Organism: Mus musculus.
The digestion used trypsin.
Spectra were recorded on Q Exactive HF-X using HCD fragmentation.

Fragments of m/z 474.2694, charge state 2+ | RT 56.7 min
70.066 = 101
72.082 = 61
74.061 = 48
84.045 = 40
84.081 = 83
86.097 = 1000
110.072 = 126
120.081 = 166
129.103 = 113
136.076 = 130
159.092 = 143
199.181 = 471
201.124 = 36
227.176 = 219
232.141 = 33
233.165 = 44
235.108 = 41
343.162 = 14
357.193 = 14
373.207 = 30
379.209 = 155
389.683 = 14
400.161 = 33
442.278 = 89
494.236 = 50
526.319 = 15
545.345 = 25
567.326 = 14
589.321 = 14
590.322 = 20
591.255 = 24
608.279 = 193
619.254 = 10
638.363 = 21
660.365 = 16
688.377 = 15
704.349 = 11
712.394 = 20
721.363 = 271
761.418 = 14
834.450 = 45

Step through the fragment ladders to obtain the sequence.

For the precursor at m/z 474.2694 in charge state 2+, the neutral mass is 946.524 Da.

y ions: C-terminus first, starting mass water plus a proton (19.018):
y2 232.141: +213.123 = possibly G + R, or N + V (order not shown)
y3 379.209: +147.068 = F
y4 494.236: +115.027 = D
y5 608.279: +114.043 = N
y6 721.363: +113.084 = L/I
y7 834.450: +113.087 = L/I
Mass difference, last y ion to MH+: 113.08 = L/I

The steps fix LLLNDF(213.123 Da), where a mass stands for residues that they leave open. Leu and Ile weigh the same, so both are written L.

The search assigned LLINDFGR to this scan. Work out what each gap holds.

213.123: GR, 213.123 by calculation
Calculated mass 946.524 Da; observed 946.524 Da.

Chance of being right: 99%
Peak labels:
86.097: L/I immonium
120.081: F immonium
199.181: a_2
227.176: b_2
232.141: y_2
343.162: internal-IND
379.209: y_3
494.236: y_4
591.255: y_5-NH3
608.279: y_5
721.363: y_6
834.450: y_7